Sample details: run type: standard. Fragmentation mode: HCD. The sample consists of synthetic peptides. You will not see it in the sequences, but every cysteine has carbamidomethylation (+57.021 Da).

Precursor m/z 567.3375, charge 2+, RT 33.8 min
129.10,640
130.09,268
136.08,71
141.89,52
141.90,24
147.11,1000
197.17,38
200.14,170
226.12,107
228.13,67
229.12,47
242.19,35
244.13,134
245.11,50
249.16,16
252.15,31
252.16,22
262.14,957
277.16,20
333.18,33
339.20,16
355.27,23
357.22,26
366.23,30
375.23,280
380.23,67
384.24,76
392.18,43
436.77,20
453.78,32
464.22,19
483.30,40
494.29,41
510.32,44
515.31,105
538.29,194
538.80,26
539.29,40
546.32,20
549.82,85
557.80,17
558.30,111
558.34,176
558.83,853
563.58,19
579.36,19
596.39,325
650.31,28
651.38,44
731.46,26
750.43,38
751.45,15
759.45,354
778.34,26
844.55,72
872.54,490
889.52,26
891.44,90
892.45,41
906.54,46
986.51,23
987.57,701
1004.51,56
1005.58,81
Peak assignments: 147.11 y1; 262.14 y2; 375.23 y3; 538.29 y4; 651.38 y5; 750.43 y6; 906.54 y7; 453.78 y7^2+; 510.32 y8^2+; 228.13 b2; 384.24 b3; 483.30 b4; 596.39 b5; 759.45 b6; 380.23 b6^2+; 872.54 b7; 436.77 b7^2+; 987.57 b8; 494.29 b8^2+; 129.10 y1-18; 130.09 y1-17; 244.13 y2-18; 245.11 y2-17; 357.22 y3-18; 889.52 y7-17; 366.23 b3-18; 579.36 b5-17; 200.14 a2; 731.46 a6; 844.55 a7; 558.34 p-18^2+; 558.83 p-17^2+; 229.12 int. LD; 249.16 int. LY-28; 277.16 int. LY; 392.18 int. YLD; 136.08 immonium Y
Peptide call: NIRVLYLDK - high
Modified residues: none
Explained intensity: 86%
Bond coverage: 8 of 8
Neutral mass: 1132.660 Da
Residues the ladder does not order: none